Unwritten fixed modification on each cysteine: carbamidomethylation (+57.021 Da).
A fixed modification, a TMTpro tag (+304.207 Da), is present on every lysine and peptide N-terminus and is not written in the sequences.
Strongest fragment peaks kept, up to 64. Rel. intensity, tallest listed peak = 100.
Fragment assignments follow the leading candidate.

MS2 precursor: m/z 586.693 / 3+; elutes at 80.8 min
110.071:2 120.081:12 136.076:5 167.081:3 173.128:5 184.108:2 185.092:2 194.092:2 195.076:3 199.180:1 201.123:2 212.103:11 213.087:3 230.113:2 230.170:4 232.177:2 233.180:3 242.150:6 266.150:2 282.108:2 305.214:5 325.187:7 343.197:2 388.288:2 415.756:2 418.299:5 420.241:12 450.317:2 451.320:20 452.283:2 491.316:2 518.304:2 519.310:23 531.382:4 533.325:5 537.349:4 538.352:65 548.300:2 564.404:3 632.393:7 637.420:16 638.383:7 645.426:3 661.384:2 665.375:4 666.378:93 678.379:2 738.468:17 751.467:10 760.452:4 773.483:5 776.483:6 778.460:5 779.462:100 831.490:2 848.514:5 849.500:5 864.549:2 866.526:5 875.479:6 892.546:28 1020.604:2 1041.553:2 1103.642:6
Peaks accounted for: 779.462 = b(4); 666.378 = b(3); 538.352 = y(2); 892.546 = b(5); 519.310 = b(2); 451.320 = y(1); 738.468 = y(4); 637.420 = y(3); 120.081 = imm(F); 420.241 = b(1); 212.103 = int(QT-H2O); 751.467 = a(4); 638.383 = a(3); 325.187 = int(IQT-H2O); 1103.642 = b(7)-H2O; 242.150 = int(IQ); 173.128 = int(TV-CO); 866.526 = y(5); 848.514 = y(5)-H2O; 305.214 = intact tag; 849.500 = y(5)-NH3; 1020.604 = b(6); 864.549 = a(5); 230.113 = int(QT); 201.123 = int(TV); 491.316 = a(2); 343.197 = int(IQT)
Call: DVFIIQTVSK (confidence 0.99)
Modifications: only the fixed ones
Formula: C69[13C]14H138N14[15N]4O22
Cleavages seen: 9 of 9
Protein: Phosphoribosyl pyrophosphate synthase-associated protein 2 (Prpsap2, O08618)
Residues: 71-80
Observed mass: 1757.057 Da
Order not shown by the fragments: none

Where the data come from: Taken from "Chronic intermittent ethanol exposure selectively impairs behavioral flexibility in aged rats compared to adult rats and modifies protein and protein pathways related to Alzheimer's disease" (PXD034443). Species of origin: Rattus norvegicus. Sample details: material: hippocampus; time: aged (70 weeks old at start); tmt mix: ethanol gavage and water gavage rats; fraction: 13. The protein sample was treated with trypsin for digestion. Measured on Q Exactive HF.